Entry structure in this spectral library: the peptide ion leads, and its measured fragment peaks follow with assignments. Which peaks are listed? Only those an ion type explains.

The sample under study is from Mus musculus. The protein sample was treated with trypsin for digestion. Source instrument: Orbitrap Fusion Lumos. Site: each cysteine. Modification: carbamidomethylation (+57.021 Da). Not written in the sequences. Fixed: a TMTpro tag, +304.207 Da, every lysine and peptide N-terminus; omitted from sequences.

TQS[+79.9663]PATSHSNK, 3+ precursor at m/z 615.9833
110.071	40	immonium H
197.103	9	int. SH-CO
225.098	18	int. SH
305.214	39	intact tag
386.224	14	y4-H2O 2+
406.262	22	b1
429.741	7	y5-H2O 2+
438.744	13	y5 2+
451.320	36	y1
489.270	8	y6 2+
534.320	13	b2
564.308	7	y8-H2O 2+
565.362	44	y2
592.304	7	b9-H3PO4 2+
603.341	80	b3-H3PO4
652.394	100	y3
700.394	6	b4-H3PO4
771.431	18	b5-H3PO4
789.451	48	y4
872.477	14	b6-H3PO4
876.482	14	y5
959.510	22	b7-H3PO4
977.529	9	y6
1096.569	6	b8-H3PO4
1145.622	30	y8
Estimated probability: 99%